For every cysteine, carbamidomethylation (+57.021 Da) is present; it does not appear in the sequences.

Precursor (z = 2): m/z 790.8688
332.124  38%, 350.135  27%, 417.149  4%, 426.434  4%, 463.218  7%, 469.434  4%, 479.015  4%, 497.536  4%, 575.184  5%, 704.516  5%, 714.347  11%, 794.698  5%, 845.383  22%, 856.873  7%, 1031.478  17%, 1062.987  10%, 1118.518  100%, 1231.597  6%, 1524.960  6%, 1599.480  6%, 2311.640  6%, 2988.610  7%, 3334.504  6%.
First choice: DSFISSVMGFFSEK (confidence 90%)
PTMs: none | Theoretical neutral mass: 1579.7228 Da | Mass error: +0.1 ppm | Explained intensity: 73% | Backbone bonds with an ion: 5 of 13 | Observed mass: 1579.723 Da | Stretches of unproven order: D1-F3, S6-V7, G9-K14
Assignments: {"b3-H2O": 332.124, "b3": 350.135, "b4": 463.218, "y6": 714.347, "y7": 845.383, "y9": 1031.478, "y10": 1118.518, "y11": 1231.597}

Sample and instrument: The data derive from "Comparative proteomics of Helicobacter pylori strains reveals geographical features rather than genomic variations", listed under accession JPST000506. Digestion was done with trypsin.